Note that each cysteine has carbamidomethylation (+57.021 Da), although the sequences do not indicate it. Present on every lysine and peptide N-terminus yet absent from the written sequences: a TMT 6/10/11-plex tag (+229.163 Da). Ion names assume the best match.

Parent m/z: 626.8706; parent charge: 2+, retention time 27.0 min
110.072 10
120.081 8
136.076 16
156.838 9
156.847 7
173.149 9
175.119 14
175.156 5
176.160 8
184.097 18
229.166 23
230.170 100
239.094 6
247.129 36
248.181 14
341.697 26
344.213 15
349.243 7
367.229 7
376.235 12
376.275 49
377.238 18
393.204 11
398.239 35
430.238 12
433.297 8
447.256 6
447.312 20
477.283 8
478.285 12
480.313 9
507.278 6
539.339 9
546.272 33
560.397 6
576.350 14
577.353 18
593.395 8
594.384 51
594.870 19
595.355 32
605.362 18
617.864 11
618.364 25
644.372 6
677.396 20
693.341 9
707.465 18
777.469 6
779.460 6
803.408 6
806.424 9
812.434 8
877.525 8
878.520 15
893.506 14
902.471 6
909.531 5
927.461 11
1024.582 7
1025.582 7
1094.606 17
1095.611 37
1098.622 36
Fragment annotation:
- imm F, 120.08
- whole tag, 230.17
- b1, 344.21
- y1, 376.28
- y2, 447.31
- b3, 546.27
- y3, 560.40
- p-H2O++, 617.86
- b4, 693.34
- y4, 707.47
- b5, 806.42
- y6, 909.53
Potential peptides:
1) NSDFIAK 0.99
PTMs: only the fixed ones | Calculated monoisotopic mass: 1251.7229 Da | Precursor mass error: +3.0 ppm | Bond coverage: 5 of 6 | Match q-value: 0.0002 | Measured neutral mass: 1251.727 Da

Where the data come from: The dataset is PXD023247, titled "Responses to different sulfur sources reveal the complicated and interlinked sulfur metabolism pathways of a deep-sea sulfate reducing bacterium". The sample was prepared from Oceanidesulfovibrio marinus. The sample: run type: fraction series; strain: CS1; material: cells. Cleaved with trypsin. Run on Q Exactive Plus, fragmented with HCD.